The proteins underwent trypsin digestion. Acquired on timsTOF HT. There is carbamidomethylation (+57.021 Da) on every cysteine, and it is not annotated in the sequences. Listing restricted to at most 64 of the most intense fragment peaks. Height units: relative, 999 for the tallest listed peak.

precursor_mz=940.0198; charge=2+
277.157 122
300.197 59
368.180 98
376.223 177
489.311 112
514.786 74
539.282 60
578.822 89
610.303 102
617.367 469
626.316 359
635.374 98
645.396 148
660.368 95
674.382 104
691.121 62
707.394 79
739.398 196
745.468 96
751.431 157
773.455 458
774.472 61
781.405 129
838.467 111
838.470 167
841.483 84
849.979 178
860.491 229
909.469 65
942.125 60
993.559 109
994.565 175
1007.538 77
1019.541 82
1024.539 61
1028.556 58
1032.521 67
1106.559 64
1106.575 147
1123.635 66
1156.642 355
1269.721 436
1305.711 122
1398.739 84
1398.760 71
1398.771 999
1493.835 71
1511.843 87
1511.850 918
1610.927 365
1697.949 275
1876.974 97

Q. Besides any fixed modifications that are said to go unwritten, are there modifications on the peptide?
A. Modifications to report: none.

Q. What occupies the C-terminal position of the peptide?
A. That is tyrosine (Y).

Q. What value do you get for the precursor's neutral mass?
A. It is 1878.025 Da, since (m/z − 1.00728) × 2 gives that value.

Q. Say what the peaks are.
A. {"368.18": "y(3)", "610.30": "y(5)", "1019.54": "y(9)", "1106.58": "y(10)", "277.16": "b(2)", "376.22": "b(3)", "489.31": "b(4)", "617.37": "b(5)", "674.38": "b(6)", "773.46": "b(7)", "860.49": "b(8)", "1156.64": "b(11)", "1269.72": "b(12)", "1398.76": "b(13)", "1511.85": "b(14)", "1610.93": "b(15)", "1697.95": "b(16)", "1493.84": "b(14)-H2O", "539.28": "internal PAQLE"}

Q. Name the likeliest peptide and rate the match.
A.
1) YLVLQGVSPAQLELVSY - secure